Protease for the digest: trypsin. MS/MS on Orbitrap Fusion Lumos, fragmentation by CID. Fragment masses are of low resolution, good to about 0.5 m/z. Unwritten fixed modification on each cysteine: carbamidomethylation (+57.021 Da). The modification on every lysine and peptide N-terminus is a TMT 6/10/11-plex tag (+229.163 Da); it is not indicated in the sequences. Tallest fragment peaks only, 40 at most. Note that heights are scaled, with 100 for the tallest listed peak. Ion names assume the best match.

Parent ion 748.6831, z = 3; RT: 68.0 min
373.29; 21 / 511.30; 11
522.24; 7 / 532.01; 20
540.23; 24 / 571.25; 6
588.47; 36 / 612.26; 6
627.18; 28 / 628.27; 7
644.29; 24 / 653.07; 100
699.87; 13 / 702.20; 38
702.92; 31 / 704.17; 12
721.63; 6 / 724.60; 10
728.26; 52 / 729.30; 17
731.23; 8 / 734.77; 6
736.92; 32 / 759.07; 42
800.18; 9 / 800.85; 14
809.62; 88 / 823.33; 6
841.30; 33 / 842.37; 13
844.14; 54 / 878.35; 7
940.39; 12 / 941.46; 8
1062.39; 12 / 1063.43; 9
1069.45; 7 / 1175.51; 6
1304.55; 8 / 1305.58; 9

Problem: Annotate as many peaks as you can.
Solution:
373.29 → y(3) +PTR
540.23 → y(4) +S(+79.97)
627.18 → y(5) +S
728.26 → y(6) +T
841.30 → y(7) +L
940.39 → y(8) +V
1069.45 → y(9) +E
571.25 → b(3) +NIN
1062.39 → b(7)
1175.51 → b(8) +L
588.47 → b(8)(2+)
1304.55 → b(9) +E
653.07 → b(9)(2+)
702.20 → b(10)(2+) +V
759.07 → b(11)(2+) +L
809.62 → b(12)(2+) +T
522.24 → y(4)-18
823.33 → y(7)-18
844.14 → b(13)-18(2+)
644.29 → b(9)-18(2+) or b(9)-17(2+)
800.85 → b(12)-18(2+) or b(12)-17(2+)
628.27 → y(5) isotope
729.30 → y(6) isotope
941.46 → y(8) isotope
1063.43 → b(7) isotope

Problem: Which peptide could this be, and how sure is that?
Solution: NINM(+15.99)DNDLEVLTSS(+79.97)PTR, 0.90

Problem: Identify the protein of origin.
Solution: Ubiquitin carboxyl-terminal hydrolase 16 (USP16, Q9Y5T5), residues 539 to 555.